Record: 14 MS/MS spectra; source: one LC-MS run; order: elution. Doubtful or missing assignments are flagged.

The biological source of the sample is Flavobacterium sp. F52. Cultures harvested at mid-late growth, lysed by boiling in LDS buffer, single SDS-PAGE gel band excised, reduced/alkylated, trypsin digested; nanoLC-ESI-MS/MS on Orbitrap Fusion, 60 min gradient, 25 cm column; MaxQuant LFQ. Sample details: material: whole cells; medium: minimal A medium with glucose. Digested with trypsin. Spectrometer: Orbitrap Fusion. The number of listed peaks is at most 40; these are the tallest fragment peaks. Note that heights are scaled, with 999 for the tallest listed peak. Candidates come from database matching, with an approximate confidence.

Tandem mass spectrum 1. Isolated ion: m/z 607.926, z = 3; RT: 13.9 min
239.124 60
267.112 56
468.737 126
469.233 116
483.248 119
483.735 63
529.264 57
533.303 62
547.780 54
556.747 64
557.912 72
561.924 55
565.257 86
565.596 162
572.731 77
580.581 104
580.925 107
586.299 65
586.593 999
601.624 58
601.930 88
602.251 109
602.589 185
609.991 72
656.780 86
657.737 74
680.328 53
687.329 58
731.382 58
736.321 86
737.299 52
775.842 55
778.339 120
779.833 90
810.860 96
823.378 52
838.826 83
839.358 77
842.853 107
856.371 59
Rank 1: HELKGDHFM[Oxidation]M[Oxidation]NDGMK
Probability correct: 45%
Runners-up: HELKGDHFM[Oxidation]MNDGM[Oxidation]K (20%); HELKGDHFMM[Oxidation]NDGM[Oxidation]K (20%)
The peaks do not settle the modification site.
Observed mass: 1820.756 Da
Matched peaks for the first candidate:
267.112  b2+
586.593  p-CH4SO+++
601.930  p-H2O+++
602.251  p-NH3+++
602.589  p-NH3+++ 13C
657.737  y11++
680.328  b6+
778.339  y13++
842.853  y14++

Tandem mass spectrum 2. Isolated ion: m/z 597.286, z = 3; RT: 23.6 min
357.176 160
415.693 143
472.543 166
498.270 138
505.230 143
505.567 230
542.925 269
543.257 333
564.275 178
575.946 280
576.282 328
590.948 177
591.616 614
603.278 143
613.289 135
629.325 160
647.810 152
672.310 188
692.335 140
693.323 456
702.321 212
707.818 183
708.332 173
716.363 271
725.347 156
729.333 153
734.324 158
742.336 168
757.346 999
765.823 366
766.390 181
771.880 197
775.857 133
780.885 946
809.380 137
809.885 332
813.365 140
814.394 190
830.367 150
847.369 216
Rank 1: YLGNHFDIHGGGM[Oxidation]DLK
Probability correct: 90%
PTMs: oxidation on M13
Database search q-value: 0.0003
Protein: Cysteine--tRNA ligase (cysS, A0ABY0LMX5)
Observed mass: 1788.836 Da
Matched peaks:
415.693  y8++
505.230  y4-NH3+
542.925  y15+++
543.257  y15+++ 13C
575.946  p-CH4SO+++
576.282  p-CH4SO+++ 13C
591.616  p-NH3+++
603.278  y11++
629.325  y7-CH4SO+
693.323  y7+
725.347  y14-CH4SO++
757.346  y14++
765.823  b14++
813.365  y8-NH3+
830.367  y8+
847.369  b7+

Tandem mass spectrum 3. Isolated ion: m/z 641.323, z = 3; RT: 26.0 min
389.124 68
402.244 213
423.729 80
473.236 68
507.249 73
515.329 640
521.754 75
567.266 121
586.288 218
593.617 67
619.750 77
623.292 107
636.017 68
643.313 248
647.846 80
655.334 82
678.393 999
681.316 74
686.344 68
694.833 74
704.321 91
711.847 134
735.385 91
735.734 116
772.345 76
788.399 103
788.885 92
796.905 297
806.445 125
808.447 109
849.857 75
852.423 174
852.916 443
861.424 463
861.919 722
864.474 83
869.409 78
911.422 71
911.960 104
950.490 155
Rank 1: TVEGLKNDDSGQYINLR
Probability correct: 99%
PTMs: none
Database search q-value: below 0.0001
Observed mass: 1920.947 Da
Matched peaks:
402.244  y3+
423.729  y7-NH3++
515.329  y4+
678.393  y5+
704.321  b13++
711.847  y12++
788.399  y14-NH3++
796.905  y14++
806.445  y6+
852.423  y15-H2O++
852.916  y15-NH3++
861.424  y15++
861.919  y15++ 13C
950.490  y8+

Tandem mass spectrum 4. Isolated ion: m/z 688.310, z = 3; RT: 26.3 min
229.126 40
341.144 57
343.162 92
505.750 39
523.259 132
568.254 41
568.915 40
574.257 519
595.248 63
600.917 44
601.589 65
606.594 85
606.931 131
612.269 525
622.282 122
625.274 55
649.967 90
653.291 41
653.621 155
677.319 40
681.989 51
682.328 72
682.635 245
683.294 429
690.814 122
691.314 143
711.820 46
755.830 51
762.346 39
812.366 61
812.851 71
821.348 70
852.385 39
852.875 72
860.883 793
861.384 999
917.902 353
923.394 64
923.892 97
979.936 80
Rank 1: DINPNEHFYLHC[Carbamidomethyl]AGGYR
Probability correct: 90%
PTMs: carbamidomethylation on C12
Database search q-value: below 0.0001
Observed mass: 2061.908 Da
Matched peaks:
341.144  internal-PNE
343.162  b3+
523.259  y5+
574.257  y14+++
612.269  y15+++
622.282  b10++
649.967  y16+++
682.635  p-NH3+++
683.294  b6+
690.814  b11++
691.314  b11++ 13C
812.366  y13++
860.883  y14++
861.384  y14++ 13C
917.902  y15++

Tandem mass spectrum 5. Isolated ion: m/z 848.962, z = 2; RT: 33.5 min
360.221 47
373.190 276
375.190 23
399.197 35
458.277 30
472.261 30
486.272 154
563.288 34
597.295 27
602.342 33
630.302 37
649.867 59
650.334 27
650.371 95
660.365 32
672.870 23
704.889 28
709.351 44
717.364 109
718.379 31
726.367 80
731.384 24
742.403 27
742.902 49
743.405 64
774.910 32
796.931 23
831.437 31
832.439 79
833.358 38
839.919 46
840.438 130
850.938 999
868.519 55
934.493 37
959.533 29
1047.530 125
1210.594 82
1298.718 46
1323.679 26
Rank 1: NVGQPEISVILDREK
Probability correct: 90%
PTMs: none
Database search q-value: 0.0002
Observed mass: 1695.909 Da
Matched peaks:
399.197  b4+
649.867  y11++
660.365  y5+
704.889  y12-H2O++
742.403  y13++
840.438  p-NH3++
959.533  y8+
1298.718  y11+

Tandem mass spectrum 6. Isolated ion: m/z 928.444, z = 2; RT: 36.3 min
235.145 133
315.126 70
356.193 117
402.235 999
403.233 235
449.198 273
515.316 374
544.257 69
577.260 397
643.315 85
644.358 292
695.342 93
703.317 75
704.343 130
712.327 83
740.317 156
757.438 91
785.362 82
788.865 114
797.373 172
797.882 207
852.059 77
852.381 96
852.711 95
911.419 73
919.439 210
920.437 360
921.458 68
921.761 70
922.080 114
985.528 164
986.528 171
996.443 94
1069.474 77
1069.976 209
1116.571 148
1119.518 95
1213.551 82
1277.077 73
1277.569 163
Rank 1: YVGEQYMNNIELP[Oxidation]AAK
Probability correct: 98%
PTMs: oxidation on P13
Observed mass: 1854.873 Da
Matched peaks:
235.145  a2+
315.126  internal-GEQ
402.235  y4+
449.198  b4+
515.316  y5+
577.260  b5+
644.358  y6+
695.342  y12-H2O++
704.343  y12++
712.327  a6+
740.317  b6+
757.438  y7+
788.865  y14-NH3++
797.373  y14++
919.439  p-H2O++
985.528  y9+
986.528  y9+ 13C
1116.571  y10+

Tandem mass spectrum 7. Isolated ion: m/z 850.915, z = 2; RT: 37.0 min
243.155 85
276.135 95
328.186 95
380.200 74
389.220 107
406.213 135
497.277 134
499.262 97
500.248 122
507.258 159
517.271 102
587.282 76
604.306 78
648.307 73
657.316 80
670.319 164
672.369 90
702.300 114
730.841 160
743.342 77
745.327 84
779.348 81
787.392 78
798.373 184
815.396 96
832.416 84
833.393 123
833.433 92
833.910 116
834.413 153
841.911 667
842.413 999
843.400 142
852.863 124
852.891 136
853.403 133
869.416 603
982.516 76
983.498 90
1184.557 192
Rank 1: QIFQSDIAQYTGMAK
Probability correct: 99%
PTMs: none
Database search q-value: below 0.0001
Observed mass: 1699.815 Da
Matched peaks:
276.135  internal-FQ
389.220  b3+
406.213  y4+
499.262  b4-H2O+
500.248  b4-NH3+
507.258  y5+
517.271  b4+
587.282  b5-NH3+
604.306  b5+
670.319  y6+
702.300  b6-NH3+
798.373  y7+
815.396  b7-NH3+
832.416  b7+
841.911  p-H2O++
842.413  p-H2O++ 13C
869.416  y8+
1184.557  y11+

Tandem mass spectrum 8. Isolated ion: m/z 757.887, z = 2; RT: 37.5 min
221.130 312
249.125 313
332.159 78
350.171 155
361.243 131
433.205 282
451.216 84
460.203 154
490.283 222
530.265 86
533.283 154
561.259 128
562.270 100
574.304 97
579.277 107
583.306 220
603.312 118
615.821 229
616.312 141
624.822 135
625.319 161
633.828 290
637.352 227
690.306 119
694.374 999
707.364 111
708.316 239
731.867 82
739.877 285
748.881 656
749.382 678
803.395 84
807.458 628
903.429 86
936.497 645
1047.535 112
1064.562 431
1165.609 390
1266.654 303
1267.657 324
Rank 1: TFTTQELGFETLK
Probability correct: 99%
PTMs: none
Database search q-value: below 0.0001
Protein: Argininosuccinate lyase (argH, A0AAC9D488)
Observed mass: 1513.759 Da
Matched peaks:
221.130  a2+
249.125  b2+
332.159  b3-H2O+
350.171  b3+
361.243  y3+
433.205  b4-H2O+
451.216  b4+
460.203  internal-TTQE
490.283  y4+
561.259  b5-H2O+
574.304  y10-H2O++
579.277  b5+
583.306  y10++
624.822  y11-H2O++
625.319  y11-NH3++
633.828  y11++
637.352  y5+
690.306  b6-H2O+
694.374  y6+
707.364  y12++
708.316  b6+
748.881  p-H2O++
749.382  p-NH3++
803.395  b7-H2O+
807.458  y7+
936.497  y8+
1047.535  y9-NH3+
1064.562  y9+
1165.609  y10+
1266.654  y11+
1267.657  y11+ 13C

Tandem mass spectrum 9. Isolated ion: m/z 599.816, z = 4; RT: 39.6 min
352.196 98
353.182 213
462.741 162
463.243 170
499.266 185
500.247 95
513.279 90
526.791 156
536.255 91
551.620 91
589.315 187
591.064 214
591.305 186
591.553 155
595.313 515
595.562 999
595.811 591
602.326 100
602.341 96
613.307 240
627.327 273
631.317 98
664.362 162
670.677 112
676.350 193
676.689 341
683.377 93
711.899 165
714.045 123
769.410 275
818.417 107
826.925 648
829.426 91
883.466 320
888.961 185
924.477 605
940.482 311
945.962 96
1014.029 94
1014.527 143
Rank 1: QQLFNLDDEKLKPYFQLEK
Probability correct: 99%
PTMs: none
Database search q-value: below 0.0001
Observed mass: 2395.235 Da
Matched peaks:
352.196  b3-H2O+
353.182  b3-NH3+
462.741  y7++
463.243  y7++ 13C
499.266  b4-H2O+
500.247  b4-NH3+
513.279  y12+++
526.791  y8++
551.620  y13+++
589.315  y14+++
595.313  p-H2O++++
595.562  p-NH3++++
595.811  p-NH3++++ 13C
613.307  b5-H2O+
627.327  b15+++
631.317  b5+
664.362  y5+
676.350  y16+++
676.689  y16+++ 13C
711.899  y11++
714.045  y17+++
769.410  y12++
818.417  y13-NH3++
826.925  y13++
883.466  y14++
924.477  y7+
940.482  b15++
1014.029  y16++
1014.527  y16++ 13C

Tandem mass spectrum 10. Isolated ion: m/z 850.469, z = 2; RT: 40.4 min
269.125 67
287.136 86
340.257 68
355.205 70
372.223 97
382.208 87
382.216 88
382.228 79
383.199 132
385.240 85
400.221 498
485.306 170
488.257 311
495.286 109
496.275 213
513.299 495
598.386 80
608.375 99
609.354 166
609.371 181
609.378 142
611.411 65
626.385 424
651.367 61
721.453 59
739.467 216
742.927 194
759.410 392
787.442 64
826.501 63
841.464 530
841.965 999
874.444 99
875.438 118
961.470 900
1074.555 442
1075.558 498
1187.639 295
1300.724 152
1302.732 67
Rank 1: QSAILLLSDGTIFHGK
Probability correct: 99%
PTMs: none
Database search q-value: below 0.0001
Protein: Carbamoyl phosphate synthase small chain (carA, A0AAC9CZY5)
Observed mass: 1698.923 Da
Matched peaks:
269.125  b3-H2O+
287.136  b3+
340.257  internal-ILL
372.223  a4+
382.208  b4-H2O+
383.199  b4-NH3+
400.221  b4+
485.306  a5+
488.257  y4+
495.286  b5-H2O+
496.275  b5-NH3+
513.299  b5+
608.375  b6-H2O+
609.354  b6-NH3+
626.385  b6+
721.453  b7-H2O+
739.467  b7+
742.927  y14++
759.410  y7+
826.501  b8+
841.464  p-H2O++
841.965  p-NH3++
874.444  y8+
961.470  y9+
1074.555  y10+
1075.558  y10+ 13C
1187.639  y11+
1300.724  y12+

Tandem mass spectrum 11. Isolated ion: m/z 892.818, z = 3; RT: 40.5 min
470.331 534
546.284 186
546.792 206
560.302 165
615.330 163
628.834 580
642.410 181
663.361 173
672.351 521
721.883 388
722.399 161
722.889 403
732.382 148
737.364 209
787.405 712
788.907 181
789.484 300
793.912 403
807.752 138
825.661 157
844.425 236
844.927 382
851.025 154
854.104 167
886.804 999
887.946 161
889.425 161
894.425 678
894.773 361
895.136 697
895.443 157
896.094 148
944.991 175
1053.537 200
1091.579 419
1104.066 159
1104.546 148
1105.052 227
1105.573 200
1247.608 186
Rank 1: RPIHVISANMHSVMNSIFATPLLK
Probability correct: 90%
PTMs: none
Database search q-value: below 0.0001
Observed mass: 2675.432 Da
Matched peaks:
470.331  y4+
560.302  b10++
628.834  b11++
642.410  y6+
672.351  b12++
721.883  b13++
787.405  b14++
789.484  y7+
844.425  b15++
844.927  b15++ 13C
887.946  b16++
1053.537  b19++
1104.066  b20++

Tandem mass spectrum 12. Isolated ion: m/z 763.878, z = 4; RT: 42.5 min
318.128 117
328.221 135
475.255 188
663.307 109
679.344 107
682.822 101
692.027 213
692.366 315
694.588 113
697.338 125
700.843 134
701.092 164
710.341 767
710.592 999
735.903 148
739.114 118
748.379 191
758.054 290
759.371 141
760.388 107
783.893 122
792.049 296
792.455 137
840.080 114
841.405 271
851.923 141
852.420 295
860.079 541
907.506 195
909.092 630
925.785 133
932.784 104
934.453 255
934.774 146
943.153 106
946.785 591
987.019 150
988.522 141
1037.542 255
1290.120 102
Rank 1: TILM[Oxidation]GFGLDSDAIHSPNEHFGIFNYLK
Probability correct: 60%
Observed mass: 3051.483 Da
Matched peaks:
328.221  b3+
475.255  b4+
679.344  b6+
710.341  y25++++
710.592  y25++++ 13C
759.371  p-H2O++++
792.049  y21+++
851.923  y14++
860.079  y23+++
909.092  y24+++
946.785  y25+++

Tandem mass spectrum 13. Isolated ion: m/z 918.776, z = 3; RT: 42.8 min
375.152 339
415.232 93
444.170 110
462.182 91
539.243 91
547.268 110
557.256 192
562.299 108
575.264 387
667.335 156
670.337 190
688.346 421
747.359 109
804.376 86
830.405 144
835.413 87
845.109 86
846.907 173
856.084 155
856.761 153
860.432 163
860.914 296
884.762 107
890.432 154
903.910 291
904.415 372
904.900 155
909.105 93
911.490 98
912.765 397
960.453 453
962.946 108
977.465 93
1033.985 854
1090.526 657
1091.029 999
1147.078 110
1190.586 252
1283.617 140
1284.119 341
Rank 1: STGESILFIDDLKDDQFYELYSR
Probability correct: 90%
PTMs: none
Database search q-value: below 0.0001
Observed mass: 2753.306 Da
Matched peaks:
375.152  b4+
444.170  b5-H2O+
462.182  b5+
547.268  a6+
557.256  b6-H2O+
575.264  b6+
667.335  y5+
670.337  b7-H2O+
688.346  b7+
830.405  y6+
835.413  b8+
856.084  y21+++
903.910  y14++
904.415  y14++ 13C
912.765  p-H2O+++
960.453  y15++
962.946  b17++
977.465  y7+
1033.985  y16++
1090.526  y17++
1091.029  y17++ 13C
1147.078  y18++
1190.586  y19++
1283.617  y21++
1284.119  y21++ 13C

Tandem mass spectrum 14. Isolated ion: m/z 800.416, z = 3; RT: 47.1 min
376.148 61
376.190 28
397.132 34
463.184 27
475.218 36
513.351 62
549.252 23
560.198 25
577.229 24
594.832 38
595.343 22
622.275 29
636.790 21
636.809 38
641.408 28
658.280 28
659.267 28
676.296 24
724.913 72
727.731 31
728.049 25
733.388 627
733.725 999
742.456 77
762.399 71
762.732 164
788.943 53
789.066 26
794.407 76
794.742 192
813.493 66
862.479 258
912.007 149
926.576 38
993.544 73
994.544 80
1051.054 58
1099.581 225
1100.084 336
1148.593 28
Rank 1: NSPDYVFQFLDFLATQPIKR
Probability correct: 99%
PTMs: none
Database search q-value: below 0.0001
Observed mass: 2398.226 Da
Matched peaks:
376.148  internal-PDY
397.132  b4-NH3+
463.184  internal-SPDY
475.218  internal-PDYV
513.351  y4+
560.198  b5-NH3+
577.229  b5+
594.832  y10++
641.408  y5+
658.280  b6-H2O+
659.267  b6-NH3+
676.296  b6+
724.913  y12++
733.388  y18+++
733.725  y18+++ 13C
742.456  y6+
762.399  y19+++
762.732  y19+++ 13C
788.943  y13++
794.407  p-H2O+++
794.742  p-NH3+++
813.493  y7+
862.479  y14++
912.007  y15++
926.576  y8+
993.544  y16++
1051.054  y17++
1099.581  y18++
1100.084  y18++ 13C